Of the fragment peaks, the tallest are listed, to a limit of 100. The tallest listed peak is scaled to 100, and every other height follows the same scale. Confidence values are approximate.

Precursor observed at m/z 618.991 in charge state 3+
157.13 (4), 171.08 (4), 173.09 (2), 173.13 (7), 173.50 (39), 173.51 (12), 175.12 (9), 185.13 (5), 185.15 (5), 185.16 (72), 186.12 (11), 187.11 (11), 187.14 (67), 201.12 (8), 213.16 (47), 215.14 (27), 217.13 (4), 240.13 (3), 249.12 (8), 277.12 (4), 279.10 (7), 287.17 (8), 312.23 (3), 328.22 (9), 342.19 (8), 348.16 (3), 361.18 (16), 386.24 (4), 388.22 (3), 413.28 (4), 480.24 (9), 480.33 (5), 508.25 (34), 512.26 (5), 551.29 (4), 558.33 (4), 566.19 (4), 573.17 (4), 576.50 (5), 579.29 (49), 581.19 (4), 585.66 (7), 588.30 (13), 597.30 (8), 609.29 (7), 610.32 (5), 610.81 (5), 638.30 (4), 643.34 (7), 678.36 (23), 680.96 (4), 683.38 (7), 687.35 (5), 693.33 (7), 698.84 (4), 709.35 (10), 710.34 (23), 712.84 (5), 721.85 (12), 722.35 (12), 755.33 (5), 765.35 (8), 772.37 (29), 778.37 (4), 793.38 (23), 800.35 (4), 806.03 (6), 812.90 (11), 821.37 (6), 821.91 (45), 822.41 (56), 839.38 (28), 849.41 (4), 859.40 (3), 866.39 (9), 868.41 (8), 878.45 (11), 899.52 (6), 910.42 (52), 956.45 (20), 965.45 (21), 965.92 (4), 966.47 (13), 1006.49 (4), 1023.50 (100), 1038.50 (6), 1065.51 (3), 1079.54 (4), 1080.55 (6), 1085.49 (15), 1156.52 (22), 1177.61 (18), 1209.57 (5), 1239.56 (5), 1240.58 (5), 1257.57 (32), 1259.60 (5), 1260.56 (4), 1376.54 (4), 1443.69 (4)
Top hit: VLVTGKTAEYDVAFGER
Chance of being right: 99%
Modified residues: none | Chemical formula: C83H131N21O27 | Share of listed intensity explained: 45% | Backbone bonds with an ion: 15 of 16 | Precursor neutral mass: 1853.951 Da | Order taken from the database: G15-E16
Peaks accounted for:
| m/z | ion |
|---|---|
| 175.12 | y1 |
| 361.18 | y3 |
| 508.25 | y4 |
| 579.29 | y5 |
| 678.36 | y6 |
| 793.38 | y7 |
| 956.45 | y8 |
| 1085.49 | y9 |
| 1156.52 | y10 |
| 1257.57 | y11 |
| 693.33 | y12 2+ |
| 721.85 | y13 2+ |
| 772.37 | y14 2+ |
| 821.91 | y15 2+ |
| 878.45 | y16 2+ |
| 213.16 | b2 |
| 312.23 | b3 |
| 413.28 | b4 |
| 899.52 | b9 |
| 1177.61 | b11 |
| 1239.56 | y11-H2O |
| 712.84 | y13-H2O 2+ |
| 812.90 | y15-H2O 2+ |
| 185.16 | a2 |
| 287.17 | internal-TGK |
| 386.24 | internal-VTGK |
| 388.22 | internal-TGKT |
| 722.35 | y13 2+ isotope |
| 822.41 | y15 2+ isotope |

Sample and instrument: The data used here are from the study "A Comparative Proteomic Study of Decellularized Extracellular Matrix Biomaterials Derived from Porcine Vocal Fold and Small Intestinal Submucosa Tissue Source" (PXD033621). Sampled organism(s): Sus scrofa. Recorded for this sample: material: small intestinal submucosa; treatment: decellularized (commercial). Proteolysis was carried out with trypsin. Spectra were acquired on Orbitrap Fusion.